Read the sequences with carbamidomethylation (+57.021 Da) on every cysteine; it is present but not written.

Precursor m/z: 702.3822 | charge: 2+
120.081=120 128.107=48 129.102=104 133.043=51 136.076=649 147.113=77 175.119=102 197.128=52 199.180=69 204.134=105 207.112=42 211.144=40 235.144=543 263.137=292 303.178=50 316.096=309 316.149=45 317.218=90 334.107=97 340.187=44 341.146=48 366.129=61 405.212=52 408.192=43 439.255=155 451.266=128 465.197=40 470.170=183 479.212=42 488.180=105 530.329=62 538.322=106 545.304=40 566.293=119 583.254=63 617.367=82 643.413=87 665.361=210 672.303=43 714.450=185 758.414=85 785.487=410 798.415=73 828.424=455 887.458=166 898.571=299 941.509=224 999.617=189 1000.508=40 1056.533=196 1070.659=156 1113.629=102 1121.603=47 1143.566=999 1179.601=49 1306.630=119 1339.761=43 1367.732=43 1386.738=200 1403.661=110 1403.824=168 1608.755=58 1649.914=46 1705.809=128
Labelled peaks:
129.102 → y1-18
147.113 → y1
204.134 → y2
316.096 → b3-18
317.218 → y3
334.107 → b3
341.146 → b4-64
488.180 → b5-18
530.329 → y5
643.413 → y6
672.303 → b7-18
714.450 → y7
785.487 → y8
898.571 → y9
999.617 → y10
1070.659 → y11
Top hit: EGM(ox)ATLAALNVLGK 99%
Modifications: oxidation on M3
Formula: C60H106N16O20S
Error: +0.6 ppm
Matched intensity: 26%
Bond coverage: 10 of 13
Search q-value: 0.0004
Precursor neutral mass: 1402.750 Da
Order taken from the database: E1-M3, N10-V11

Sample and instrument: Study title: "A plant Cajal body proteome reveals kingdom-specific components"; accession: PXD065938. Sample organism: Nicotiana benthamiana. Digestion enzyme: trypsin. Peaks come from MaxQuant's processed lists, in which most multiply charged fragments are given as 1+.